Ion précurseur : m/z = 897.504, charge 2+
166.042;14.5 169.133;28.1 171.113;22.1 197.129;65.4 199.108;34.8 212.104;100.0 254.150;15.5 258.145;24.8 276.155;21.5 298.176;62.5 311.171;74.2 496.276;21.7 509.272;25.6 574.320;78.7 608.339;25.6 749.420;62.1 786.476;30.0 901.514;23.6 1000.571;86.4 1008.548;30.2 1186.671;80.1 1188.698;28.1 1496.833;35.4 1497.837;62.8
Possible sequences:
1. VPTPNVSVVDLVAQVEK - 99%
Modifications: none | Monoisotopic mass: 1792.9935 Da | Matched intensity: 84% | Backbone bonds with an ion: 8 of 16 | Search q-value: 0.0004 | Precursor neutral mass: 1792.993 Da
Fragment matches:
169.133 a2
171.113 VA internal
197.129 b2
199.108 PT internal
212.104 PN internal
258.145 y2-H2O
276.155 y2
298.176 b3
311.171 PNV internal
509.272 b5
574.320 y5
608.339 b6
786.476 y7
1000.571 y9
1008.548 b10
1186.671 y11
1496.833 y14
1497.837 y14 isotope

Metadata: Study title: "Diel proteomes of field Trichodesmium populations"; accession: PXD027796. Hand-picked colonies rinsed in filtered seawater, collected on 0.2 µm filters and flash frozen; SDS protein extraction, tube-gel trypsin digestion; 4 h C18 nanoLC gradient on a Q Exactive HF, MS1 m/z 380-1280, data-dependent acquisition. Recorded for this sample: organism: Trichodesmium; material: colonies of mixed morphology; setting: open ocean surface, subtropical Atlantic; extract: SDS protein extract, tryptic digest. Proteins were digested with trypsin. MS instrument: Q Exactive HF.